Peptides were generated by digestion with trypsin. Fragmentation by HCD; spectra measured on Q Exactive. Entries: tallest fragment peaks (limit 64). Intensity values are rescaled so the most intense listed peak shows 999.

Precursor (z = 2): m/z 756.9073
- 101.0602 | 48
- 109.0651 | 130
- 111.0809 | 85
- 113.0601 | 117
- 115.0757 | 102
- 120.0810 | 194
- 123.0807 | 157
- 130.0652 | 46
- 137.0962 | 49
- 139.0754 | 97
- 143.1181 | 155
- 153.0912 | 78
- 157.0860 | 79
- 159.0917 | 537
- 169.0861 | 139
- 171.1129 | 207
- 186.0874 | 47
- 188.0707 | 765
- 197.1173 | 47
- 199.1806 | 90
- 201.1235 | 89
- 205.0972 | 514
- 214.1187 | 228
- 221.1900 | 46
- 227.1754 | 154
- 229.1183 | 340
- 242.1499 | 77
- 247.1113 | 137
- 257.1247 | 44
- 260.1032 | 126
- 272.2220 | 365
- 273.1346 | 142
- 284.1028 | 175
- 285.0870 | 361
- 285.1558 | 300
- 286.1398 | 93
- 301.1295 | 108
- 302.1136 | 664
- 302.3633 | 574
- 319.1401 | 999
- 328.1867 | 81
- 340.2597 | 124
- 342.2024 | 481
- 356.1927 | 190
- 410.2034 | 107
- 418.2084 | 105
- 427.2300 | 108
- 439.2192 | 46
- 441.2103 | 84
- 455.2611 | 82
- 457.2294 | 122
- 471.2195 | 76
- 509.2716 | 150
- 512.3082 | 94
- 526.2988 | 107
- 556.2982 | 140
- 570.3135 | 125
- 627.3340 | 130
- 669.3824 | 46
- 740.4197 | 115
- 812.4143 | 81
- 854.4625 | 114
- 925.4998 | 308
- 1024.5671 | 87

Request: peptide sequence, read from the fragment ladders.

Precursor m/z 756.9073 at 2+ works out to 1511.800 Da neutral mass.

For the y series, read from the C-terminus and start from water plus a proton (19.018):
y1 205.0972: +186.0794 = W
y2 319.1401: +114.0429 = N
y3 418.2084: +99.0683 = V
Subtract the last y ion from the whole peptide (MH+): 1094.60 = an unread stretch

b-ion ladder, read starting at the N-terminus, from a single proton (1.007):
b2 229.1183: +228.1110 = a gap that fits D + L/I, or E + V, or M + P (order open)
b3 342.2024: +113.0841 = L/I
b5 570.3135: +228.1111 = a gap that fits D + L/I, or E + V, or M + P (order open)
b6 669.3824: +99.0689 = V
b7 740.4197: +71.0373 = A
b8 854.4625: +114.0428 = N
b9 925.4998: +71.0373 = A
b10 1024.5671: +99.0673 = V

Given the precursor mass, the b ion at 1024.5671 and the y ion at 418.2084 break bonds that are 71.04 apart: A

Putting the steps together: [228.1110 Da]L[228.1111 Da]VANAVAVNW. This is not a full sequence. L = Leu or Ile.

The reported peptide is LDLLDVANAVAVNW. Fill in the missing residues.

Gap 228.1110 -> LD (228.111)
Gap 228.1111 -> LD (228.111)
Its calculated mass is 1511.798 Da, and the precursor gives 1511.800.

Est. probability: 98%
Assigned peaks: 159.0917 (immonium W); 201.1235 (a2); 205.0972 (y1); 229.1183 (b2); 242.1499 (int AVA); 257.1247 (int ANA); 285.1558 (int VAN); 286.1398 (int DVA); 301.1295 (y2-H2O); 302.1136 (y2-NH3); 319.1401 (y2); 328.1867 (int LDV); 342.2024 (b3); 356.1927 (int VANA); 418.2084 (y3); 457.2294 (int DLLD); 570.3135 (b5); 669.3824 (b6); 740.4197 (b7); 854.4625 (b8); 925.4998 (b9); 1024.5671 (b10)